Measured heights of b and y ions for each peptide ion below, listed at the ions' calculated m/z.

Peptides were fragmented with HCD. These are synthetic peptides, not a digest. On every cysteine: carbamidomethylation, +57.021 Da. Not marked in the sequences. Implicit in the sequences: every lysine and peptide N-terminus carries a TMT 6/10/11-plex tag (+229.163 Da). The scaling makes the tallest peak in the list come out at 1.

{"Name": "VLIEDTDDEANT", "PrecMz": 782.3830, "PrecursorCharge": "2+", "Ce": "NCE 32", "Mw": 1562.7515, "m_z": [120.066, 234.108, 305.146, 329.239, 442.323, 555.407, 684.449, 799.476, 900.524, 1015.551, 1130.578, 1259.620, 1330.658], "h": [0.03, 0.25, 0.03, 0.27, 0.46, 0.93, 0.77, 0.89, 0.29, 0.61, 1.00, 0.93, 0.56], "label": ["y1", "y2", "y3", "b1", "b2", "b3", "b4", "b5", "b6", "b7", "b8", "b9", "b10"]}

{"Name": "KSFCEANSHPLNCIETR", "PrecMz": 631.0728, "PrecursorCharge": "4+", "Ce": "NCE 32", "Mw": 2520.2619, "m_z": [175.119, 276.167, 405.209, 411.268, 501.755, 507.262, 518.293, 555.805, 570.285, 577.308, 591.323, 613.801, 615.322, 648.345, 668.666, 678.324, 691.861, 706.361, 749.375, 760.390, 792.367, 905.451, 1002.504, 1382.714], "h": [0.09, 0.42, 0.05, 0.03, 0.91, 0.29, 0.06, 0.13, 0.05, 0.14, 0.19, 0.05, 0.17, 0.50, 0.12, 0.15, 1.00, 0.07, 0.21, 0.50, 0.45, 0.17, 0.55, 0.03], "label": ["y1", "y2", "y3", "b3^2", "y8^2", "b9^3", "y4", "b5^2", "y9^2", "b11^3", "b6^2", "y10^2", "b12^3", "b7^2", "b13^3", "y5", "b8^2", "b14^3", "b15^3", "b9^2", "y6", "y7", "y8", "b8"]}

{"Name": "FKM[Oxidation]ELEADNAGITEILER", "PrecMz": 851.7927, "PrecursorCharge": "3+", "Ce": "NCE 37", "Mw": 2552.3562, "m_z": [175.119, 304.162, 367.752, 377.239, 417.246, 441.270, 505.791, 530.330, 562.333, 626.854, 659.372, 662.373, 719.886, 760.420, 776.908, 812.426, 840.937, 873.504, 897.479, 930.525, 1001.563, 1012.524, 1115.605, 1230.632, 1301.670, 1430.712, 1543.796], "h": [1.00, 0.12, 0.17, 0.21, 0.21, 0.08, 0.33, 0.96, 0.12, 0.46, 0.25, 0.21, 0.42, 0.58, 0.38, 0.17, 0.38, 0.17, 0.12, 0.75, 0.25, 0.08, 0.50, 0.29, 0.29, 0.08, 0.12], "label": ["y1", "y2", "b2^2", "b1", "y3", "b3^2", "b4^2", "y4", "b5^2", "b6^2", "y5", "b7^2", "b8^2", "y6", "b9^2", "b10^2", "b11^2", "y7", "b12^2", "y8", "y9", "b14^2", "y10", "y11", "y12", "y13", "y14"]}

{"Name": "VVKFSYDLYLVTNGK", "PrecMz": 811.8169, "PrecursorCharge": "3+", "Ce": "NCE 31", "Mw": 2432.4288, "m_z": [329.239, 376.276, 393.286, 428.307, 433.297, 466.820, 510.336, 547.340, 591.868, 648.388, 649.381, 705.924, 747.456, 787.455, 843.997, 860.540, 893.531, 944.055, 1001.077, 1003.572, 1023.604, 1029.587, 1053.106, 1136.688, 1251.715, 1297.756, 1410.840, 1573.903], "h": [0.06, 0.24, 0.02, 0.03, 0.21, 0.04, 0.08, 0.31, 0.07, 0.75, 0.98, 0.61, 0.51, 1.00, 0.90, 0.28, 0.47, 0.12, 0.04, 0.05, 0.16, 0.07, 0.07, 0.18, 0.03, 0.04, 0.04, 0.04], "label": ["b1", "y1", "b3^2", "b2", "y2", "b4^2", "b5^2", "y3", "b6^2", "y4", "b7^2", "b8^2", "y5", "b9^2", "b10^2", "y6", "b11^2", "b12^2", "b13^2", "y13^2", "y7", "b14^2", "y14^2", "y8", "y9", "b7", "b8", "b9"]}

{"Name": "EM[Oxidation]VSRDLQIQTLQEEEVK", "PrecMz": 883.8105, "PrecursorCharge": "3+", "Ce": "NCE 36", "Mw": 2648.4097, "m_z": [359.213, 376.276, 475.344, 482.242, 602.813, 604.387, 659.355, 723.385, 733.429, 773.908, 830.451, 862.472, 894.480, 959.001, 979.541, 990.531, 1023.057, 1023.522, 1072.592, 1088.044, 1103.615, 1137.578, 1204.662, 1317.703, 1332.721, 1445.805, 1686.948], "h": [0.05, 0.18, 0.11, 0.04, 0.04, 0.09, 0.02, 0.07, 0.14, 0.05, 0.03, 1.00, 0.04, 0.02, 0.02, 0.11, 0.01, 0.03, 0.03, 0.02, 0.07, 0.01, 0.07, 0.01, 0.03, 0.02, 0.01], "label": ["b1", "y1", "y2", "b6^2", "b8^2", "y3", "b9^2", "b10^2", "y4", "b11^2", "b12^2", "y5", "b13^2", "b14^2", "y14^2", "y6", "y15^2", "b15^2", "y16^2", "b16^2", "y7", "b17^2", "y8", "b9", "y9", "y10", "y12"]}

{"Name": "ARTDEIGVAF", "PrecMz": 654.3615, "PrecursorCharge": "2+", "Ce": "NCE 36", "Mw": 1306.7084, "m_z": [166.086, 237.123, 301.207, 393.213, 401.716, 457.308, 458.258, 486.769, 536.303, 571.822, 673.383, 802.426, 915.510, 972.531, 1071.600, 1142.637], "h": [0.39, 0.26, 0.08, 0.02, 0.37, 0.03, 0.10, 1.00, 0.55, 0.26, 0.18, 0.22, 0.10, 0.81, 0.19, 0.06], "label": ["y1", "y2", "b1", "y4", "b5^2", "b2", "b6^2", "b7^2", "b8^2", "b9^2", "b4", "b5", "b6", "b7", "b8", "b9"]}

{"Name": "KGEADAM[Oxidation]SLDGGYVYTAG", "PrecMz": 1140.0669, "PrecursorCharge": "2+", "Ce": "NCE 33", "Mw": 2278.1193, "m_z": [147.076, 248.124, 411.187, 510.256, 587.428, 644.450, 689.376, 746.890, 773.492, 775.400, 803.911, 844.529, 885.443, 934.977, 959.556, 1016.509, 1030.593, 1067.032, 1102.551, 1177.629, 1264.661, 1377.745, 1492.772, 1606.815, 1769.878], "h": [0.03, 0.08, 0.07, 0.01, 0.13, 0.02, 0.17, 0.86, 0.10, 0.23, 0.97, 0.04, 1.00, 0.54, 0.35, 0.12, 0.08, 0.05, 0.02, 0.05, 0.03, 0.03, 0.04, 0.02, 0.01], "label": ["y2", "y3", "y4", "y5", "b1", "b2", "b9^2", "b10^2", "b3", "b11^2", "b12^2", "b4", "b13^2", "b14^2", "b5", "b15^2", "b6", "b16^2", "b17^2", "b7", "b8", "b9", "b10", "b12", "b13"]}

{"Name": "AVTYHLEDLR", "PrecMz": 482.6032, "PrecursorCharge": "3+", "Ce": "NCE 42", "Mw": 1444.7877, "m_z": [175.119, 288.203, 301.207, 391.711, 400.276, 401.226, 403.230, 501.323, 532.273, 645.357, 664.387, 782.416], "h": [0.29, 1.00, 0.27, 0.02, 0.30, 0.04, 0.05, 0.38, 0.05, 0.11, 0.14, 0.03], "label": ["y1", "y2", "b1", "y6^2", "b2", "b5^2", "y3", "b3", "y4", "y5", "b4", "y6"]}

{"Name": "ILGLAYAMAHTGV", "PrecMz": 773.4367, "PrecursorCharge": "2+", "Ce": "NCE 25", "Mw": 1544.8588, "m_z": [276.155, 343.254, 413.214, 456.338, 484.251, 513.360, 615.292, 626.444, 635.863, 686.386, 697.481, 714.897, 849.392, 860.544, 920.429, 931.581, 1062.622, 1090.535, 1133.659, 1203.619, 1270.718], "h": [0.03, 0.07, 0.27, 0.05, 0.09, 0.03, 0.04, 0.04, 0.66, 1.00, 0.07, 0.28, 0.02, 0.06, 0.02, 0.12, 0.13, 0.02, 0.31, 0.04, 0.02], "label": ["y3", "b1", "y4", "b2", "y5", "b3", "y6", "b4", "b10^2", "b11^2", "b5", "b12^2", "y8", "b6", "y9", "b7", "b8", "y11", "b9", "y12", "b10"]}

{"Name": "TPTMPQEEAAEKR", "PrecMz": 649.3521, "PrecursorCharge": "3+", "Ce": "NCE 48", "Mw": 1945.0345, "m_z": [175.119, 266.692, 331.218, 402.250, 466.772, 529.318, 532.377, 595.322, 643.849, 660.359, 709.369, 732.457, 757.412, 803.494, 808.419, 885.470, 932.536, 1061.579, 1189.637, 1286.690], "h": [0.52, 0.20, 1.00, 0.14, 0.09, 0.75, 0.27, 0.04, 0.30, 0.50, 0.05, 0.07, 0.02, 0.16, 0.02, 0.03, 0.09, 0.08, 0.02, 0.20], "label": ["y1", "y2^2", "b1", "y5^2", "y6^2", "b3", "y2", "y8^2", "y9^2", "b4", "y10^2", "y4", "b5", "y5", "y12^2", "b6", "y6", "y7", "y8", "y9"]}

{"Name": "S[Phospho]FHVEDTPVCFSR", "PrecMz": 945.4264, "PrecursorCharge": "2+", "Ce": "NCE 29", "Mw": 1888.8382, "m_z": [175.119, 262.151, 397.169, 409.219, 563.244, 569.250, 673.812, 681.296, 765.371, 780.364, 866.419, 981.446, 1024.434, 1110.488, 1209.557, 1346.616, 1493.684], "h": [0.15, 0.04, 0.19, 0.07, 0.02, 0.07, 0.05, 0.06, 0.25, 0.07, 1.00, 0.17, 0.09, 0.22, 0.16, 0.11, 0.10], "label": ["y1", "y2", "b1", "y3", "b7^2", "y4", "y11^2", "b3", "y6", "b4", "y7", "y8", "b6", "y9", "y10", "y11", "y12"]}